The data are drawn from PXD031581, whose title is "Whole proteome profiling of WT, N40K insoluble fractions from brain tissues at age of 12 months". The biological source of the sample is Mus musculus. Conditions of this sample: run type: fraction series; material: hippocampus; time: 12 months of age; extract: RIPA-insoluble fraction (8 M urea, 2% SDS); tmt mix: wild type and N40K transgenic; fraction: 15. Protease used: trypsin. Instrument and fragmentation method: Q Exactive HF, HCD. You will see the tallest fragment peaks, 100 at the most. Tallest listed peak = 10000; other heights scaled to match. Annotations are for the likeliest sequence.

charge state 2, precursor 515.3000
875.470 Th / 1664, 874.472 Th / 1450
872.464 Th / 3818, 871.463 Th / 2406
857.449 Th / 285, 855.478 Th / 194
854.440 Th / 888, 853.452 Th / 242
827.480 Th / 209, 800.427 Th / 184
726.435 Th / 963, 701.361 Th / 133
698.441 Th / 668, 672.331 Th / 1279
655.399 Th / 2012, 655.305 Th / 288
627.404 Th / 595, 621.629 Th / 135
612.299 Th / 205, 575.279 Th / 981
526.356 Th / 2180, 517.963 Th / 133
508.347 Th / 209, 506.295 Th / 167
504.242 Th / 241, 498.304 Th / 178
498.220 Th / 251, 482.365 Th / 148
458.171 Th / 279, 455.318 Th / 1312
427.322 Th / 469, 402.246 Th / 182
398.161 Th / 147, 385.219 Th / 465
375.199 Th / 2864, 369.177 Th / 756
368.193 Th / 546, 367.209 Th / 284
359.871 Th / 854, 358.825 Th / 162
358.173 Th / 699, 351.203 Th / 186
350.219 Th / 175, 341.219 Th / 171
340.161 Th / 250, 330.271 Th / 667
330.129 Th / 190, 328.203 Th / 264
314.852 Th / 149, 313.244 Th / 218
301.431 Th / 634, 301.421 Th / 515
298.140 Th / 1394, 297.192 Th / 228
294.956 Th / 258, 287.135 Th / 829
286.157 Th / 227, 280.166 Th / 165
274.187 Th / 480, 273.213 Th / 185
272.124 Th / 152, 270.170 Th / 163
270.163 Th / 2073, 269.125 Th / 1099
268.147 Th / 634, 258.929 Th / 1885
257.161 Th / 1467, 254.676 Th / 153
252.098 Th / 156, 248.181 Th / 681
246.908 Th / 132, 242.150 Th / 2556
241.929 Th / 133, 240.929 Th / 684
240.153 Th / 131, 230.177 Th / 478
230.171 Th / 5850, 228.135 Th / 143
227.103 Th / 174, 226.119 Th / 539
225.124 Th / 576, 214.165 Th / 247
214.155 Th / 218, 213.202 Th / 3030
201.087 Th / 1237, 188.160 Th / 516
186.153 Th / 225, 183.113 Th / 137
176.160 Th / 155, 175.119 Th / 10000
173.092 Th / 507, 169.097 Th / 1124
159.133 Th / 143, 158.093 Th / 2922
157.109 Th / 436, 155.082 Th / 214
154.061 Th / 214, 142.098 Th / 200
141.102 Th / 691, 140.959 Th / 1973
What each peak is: 175.12 y1 +R | 375.20 y3 +AE | 504.24 y4 +E | 575.28 y5 +A | 672.33 y6 +P | 455.32 b2 +K[TMT6plex]P | 526.36 b3 +A | 655.40 b4 +E | 328.20 b4++ | 726.44 b5 +A | 855.48 b6 +E | 157.11 y1-H2O | 158.09 y1-NH3 | 287.14 y2-NH3 | 358.17 y3-NH3 | 655.31 y6-NH3 | 508.35 b3-H2O | 330.27 a1 | 427.32 a2 | 627.40 a4 | 698.44 a5 | 827.48 a6 | 506.30 prec-H2O++ | 272.12 internal-AEA | 298.14 internal-PAE | 330.13 internal-EAE | 369.18 internal-PAEA | 498.22 internal-PAEAE | 230.17 tag ion
What it could be: {"K[TMT6plex]PAEAER": "moderate"}
Observed mass: 1028.585 Da